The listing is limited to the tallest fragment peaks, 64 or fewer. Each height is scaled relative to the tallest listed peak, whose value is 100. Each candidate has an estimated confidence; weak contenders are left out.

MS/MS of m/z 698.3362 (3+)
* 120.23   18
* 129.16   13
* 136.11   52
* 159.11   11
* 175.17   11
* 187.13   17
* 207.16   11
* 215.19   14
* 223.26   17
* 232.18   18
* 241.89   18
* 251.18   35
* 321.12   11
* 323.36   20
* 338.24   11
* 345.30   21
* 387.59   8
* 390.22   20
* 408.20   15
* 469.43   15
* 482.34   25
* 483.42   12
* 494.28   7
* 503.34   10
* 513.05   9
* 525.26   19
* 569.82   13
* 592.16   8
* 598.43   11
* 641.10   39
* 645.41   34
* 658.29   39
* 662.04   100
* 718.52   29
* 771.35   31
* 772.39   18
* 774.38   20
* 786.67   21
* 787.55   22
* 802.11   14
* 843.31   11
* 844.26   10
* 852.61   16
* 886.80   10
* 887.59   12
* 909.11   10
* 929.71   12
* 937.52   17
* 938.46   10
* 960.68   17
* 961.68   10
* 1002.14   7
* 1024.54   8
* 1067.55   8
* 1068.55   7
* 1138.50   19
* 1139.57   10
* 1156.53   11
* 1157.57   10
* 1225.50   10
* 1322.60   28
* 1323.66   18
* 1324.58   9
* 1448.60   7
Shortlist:
1) (+42.01)-MFSLHLPSGGSYEYHLGR	99%
Mods: acetylation on the N-terminus | Explained intensity: 68% | Bonds covered: 16 of 17 | Precursor neutral mass: 2091.987 Da | Order not shown by the fragments: none
Ion assignments: y1+ (175.17), y2+ (232.18), y3+ (345.30), y4+ (482.34), y4++ (241.89), y5+ (645.41), y5++ (323.36), y6+ (774.38), y7+ (937.52), y8+ (1024.54), y10+ (1138.50), y11+ (1225.50), y12+ (1322.60), y12++ (662.04), y13++ (718.52), y14+++ (525.26), y15++ (843.31), y16++ (886.80), y17++ (960.68), y17+++ (641.10), b2+ (321.12), b3+ (408.20), b5+ (658.29), b6+ (771.35), b11+ (1156.53), b13+ (1448.60), y2-NH3+ (215.19), b3-H2O+ (390.22), y7++ or b8-H2O++ (469.43), y10++ or b11-H2O++ (569.82), immonium Y (136.11), b6+ 13C (772.39), y7+ 13C (938.46), y10+ 13C (1139.57), b11+ 13C (1157.57), y12+ 13C (1323.66)

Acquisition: This one is from Mus musculus. Experimental condition: strain: Swiss; material: brain synaptic membrane fraction; time: postnatal day 15. Enzyme: trypsin. The measurements used Orbitrap Fusion as the mass spectrometer and HCD for fragmentation. Expect fragment mass errors of up to 0.5 m/z.